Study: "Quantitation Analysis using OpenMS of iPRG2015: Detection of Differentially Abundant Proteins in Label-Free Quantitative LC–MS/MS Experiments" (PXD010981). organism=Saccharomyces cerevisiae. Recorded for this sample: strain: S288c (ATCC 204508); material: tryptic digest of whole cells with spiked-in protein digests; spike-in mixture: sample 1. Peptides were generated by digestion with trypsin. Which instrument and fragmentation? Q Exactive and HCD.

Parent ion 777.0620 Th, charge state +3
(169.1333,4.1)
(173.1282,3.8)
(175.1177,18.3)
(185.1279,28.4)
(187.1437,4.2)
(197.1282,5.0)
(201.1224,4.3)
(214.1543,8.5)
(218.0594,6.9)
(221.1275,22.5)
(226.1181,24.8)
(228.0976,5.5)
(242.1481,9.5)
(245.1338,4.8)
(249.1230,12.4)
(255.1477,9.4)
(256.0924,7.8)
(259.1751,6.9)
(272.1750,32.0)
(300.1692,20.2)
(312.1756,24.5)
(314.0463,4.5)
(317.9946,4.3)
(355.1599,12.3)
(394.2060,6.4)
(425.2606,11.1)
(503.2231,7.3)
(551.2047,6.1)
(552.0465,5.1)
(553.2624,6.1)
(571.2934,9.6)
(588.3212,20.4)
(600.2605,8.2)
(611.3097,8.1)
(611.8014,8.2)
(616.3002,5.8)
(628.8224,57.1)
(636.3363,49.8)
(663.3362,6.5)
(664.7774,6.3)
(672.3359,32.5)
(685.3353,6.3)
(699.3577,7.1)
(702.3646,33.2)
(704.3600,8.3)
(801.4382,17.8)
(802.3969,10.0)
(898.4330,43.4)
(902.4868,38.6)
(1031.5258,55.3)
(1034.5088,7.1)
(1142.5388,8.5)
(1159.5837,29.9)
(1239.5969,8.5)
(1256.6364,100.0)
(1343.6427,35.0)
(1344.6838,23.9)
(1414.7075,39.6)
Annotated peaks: [(173.1282, "internal TV-CO"), (175.1177, "y1"), (185.1279, "b2"), (201.1224, "internal TV"), (214.1543, "a3"), (218.0594, "internal GC(cam)"), (226.1181, "internal PQ"), (242.1481, "b3"), (272.1750, "internal LW-CO"), (300.1692, "internal LW"), (312.1756, "y2"), (355.1599, "internal PQE"), (425.2606, "y3"), (503.2231, "b5"), (571.2934, "y4-NH3"), (588.3212, "y4"), (616.3002, "b6"), (628.8224, "y10 2+"), (663.3362, "y11-H2O 2+"), (672.3359, "y11 2+"), (685.3353, "y5-NH3"), (699.3577, "y12-NH3 2+"), (702.3646, "y5"), (801.4382, "y6"), (802.3969, "b7"), (902.4868, "y7"), (1031.5258, "y8"), (1142.5388, "y9-NH3"), (1159.5837, "y9"), (1239.5969, "y10-NH3"), (1256.6364, "y10"), (1414.7075, "y12")]
Rank 1: LAGC(cam)TLWIASPQETVNYLHR
Chance of being right: 99%
Could also be: none found
Chemical formula: C104H161N29O30S | Precursor mass error: -1.9 ppm | From protein: IMP-specific 5'-nucleotidase 1 (ISN1, Q99312) | Measured neutral mass: 2328.164 Da